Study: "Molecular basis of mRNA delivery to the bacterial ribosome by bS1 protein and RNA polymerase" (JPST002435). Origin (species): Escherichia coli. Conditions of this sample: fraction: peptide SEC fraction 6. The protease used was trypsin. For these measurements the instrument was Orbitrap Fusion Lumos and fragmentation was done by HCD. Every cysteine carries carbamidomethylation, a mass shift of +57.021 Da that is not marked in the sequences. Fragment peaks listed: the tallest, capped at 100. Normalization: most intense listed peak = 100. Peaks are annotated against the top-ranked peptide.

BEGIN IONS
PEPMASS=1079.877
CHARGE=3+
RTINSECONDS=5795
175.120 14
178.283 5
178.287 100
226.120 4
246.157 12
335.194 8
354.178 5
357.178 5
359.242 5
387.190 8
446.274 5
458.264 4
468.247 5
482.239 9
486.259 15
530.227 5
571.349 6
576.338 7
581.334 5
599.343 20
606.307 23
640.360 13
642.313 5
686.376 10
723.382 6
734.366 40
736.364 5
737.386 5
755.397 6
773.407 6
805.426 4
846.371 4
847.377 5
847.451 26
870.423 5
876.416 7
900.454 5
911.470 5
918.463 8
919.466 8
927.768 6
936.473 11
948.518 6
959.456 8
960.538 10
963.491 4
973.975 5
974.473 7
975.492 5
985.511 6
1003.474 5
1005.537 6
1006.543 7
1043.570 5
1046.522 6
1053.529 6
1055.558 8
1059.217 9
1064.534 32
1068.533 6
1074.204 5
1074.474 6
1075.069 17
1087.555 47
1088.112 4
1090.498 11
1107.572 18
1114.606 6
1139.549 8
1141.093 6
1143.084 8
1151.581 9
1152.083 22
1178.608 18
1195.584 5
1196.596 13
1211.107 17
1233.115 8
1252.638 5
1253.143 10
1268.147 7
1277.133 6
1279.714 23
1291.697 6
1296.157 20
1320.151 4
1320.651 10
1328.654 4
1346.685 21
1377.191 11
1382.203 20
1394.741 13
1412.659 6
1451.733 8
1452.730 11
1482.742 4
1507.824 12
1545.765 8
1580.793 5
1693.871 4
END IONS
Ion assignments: y1 = 175.120; y2 = 246.157; y3 = 359.242; y4 = 446.274; y5 = 606.307; y6 = 734.366; y7 = 847.451; y8 = 960.538; y9 = 1107.572; y10 = 1178.608; y11 = 1291.697; y12 = 1451.733; y18 2+ = 1087.555; y19 2+ = 1151.581; y20 2+ = 1233.115; y22 2+ = 1320.151; b4 = 387.190; b5 = 486.259; b6 = 599.343; b7 = 686.376; b8 = 773.407; b9 = 936.473; b10 = 1064.534; b14 = 1545.765; y9-CH4SO = 1043.570; y10-CH4SO = 1114.606; y18-CH4SO 2+ = 1055.558; b5-H2O = 468.247; b6-H2O = 581.334; b8-H2O = 755.397; b9-H2O = 918.463; b10-H2O = 1046.522; a5 = 458.264; a6 = 571.349; precursor-NH3 3+ = 1074.204; QPQ internal = 354.178; QPQQ internal = 482.239; PQQQLQ internal = 723.382; b9-H2O 13C = 919.466; y19 2+ 13C = 1152.083; y22 2+ 13C = 1320.651; y12 13C = 1452.730
Best hit: SGIEVLSSYQPQQQLQCLAM[Oxidation]LIQCSLAR
Confidence: 99%
Mods: oxidation on M20
Organism: Escherichia coli
Observed mass: 3236.609 Da
Order taken from the database: S1-E4, P11-Q14, L15-Q16